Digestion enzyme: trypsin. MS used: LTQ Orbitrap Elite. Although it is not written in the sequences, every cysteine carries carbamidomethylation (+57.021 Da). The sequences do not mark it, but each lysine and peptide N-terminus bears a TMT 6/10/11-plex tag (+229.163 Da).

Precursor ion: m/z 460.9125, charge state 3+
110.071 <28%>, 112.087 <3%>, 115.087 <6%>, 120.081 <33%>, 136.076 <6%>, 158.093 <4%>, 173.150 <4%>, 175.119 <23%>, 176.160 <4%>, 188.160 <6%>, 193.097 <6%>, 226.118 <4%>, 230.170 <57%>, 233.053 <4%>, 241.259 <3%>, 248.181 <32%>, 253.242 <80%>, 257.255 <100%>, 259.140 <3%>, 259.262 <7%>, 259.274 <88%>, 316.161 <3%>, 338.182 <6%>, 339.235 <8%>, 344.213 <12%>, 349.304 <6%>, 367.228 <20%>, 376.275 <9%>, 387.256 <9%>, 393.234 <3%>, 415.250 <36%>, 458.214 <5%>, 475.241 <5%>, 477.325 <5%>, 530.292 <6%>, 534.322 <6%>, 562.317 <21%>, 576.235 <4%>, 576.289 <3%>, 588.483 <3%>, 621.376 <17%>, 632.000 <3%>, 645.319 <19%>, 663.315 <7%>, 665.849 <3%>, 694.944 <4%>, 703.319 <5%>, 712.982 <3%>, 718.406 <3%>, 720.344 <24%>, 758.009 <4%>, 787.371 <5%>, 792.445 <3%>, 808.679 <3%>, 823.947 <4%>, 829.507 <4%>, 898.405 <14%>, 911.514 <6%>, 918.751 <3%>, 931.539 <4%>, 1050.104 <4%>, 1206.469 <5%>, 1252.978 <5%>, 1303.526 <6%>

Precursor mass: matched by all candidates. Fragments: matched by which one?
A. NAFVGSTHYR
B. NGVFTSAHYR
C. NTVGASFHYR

A (NAFVGSTHYR).

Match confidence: near certain, 99%
Peak assignments: 110.071 [immonium H]; 112.087 [immonium R-NH3]; 120.081 [immonium F]; 136.076 [immonium Y]; 158.093 [y1-NH3]; 175.119 [y1]; 230.170 [intact tag]; 338.182 [y2]; 344.213 [b1]; 387.256 [a2]; 415.250 [b2]; 458.214 [y3-NH3]; 475.241 [y3]; 534.322 [a3]; 562.317 [b3]; 576.289 [y4]; 663.315 [y5]; 703.319 [y6-NH3]; 718.406 [b5]; 720.344 [y6]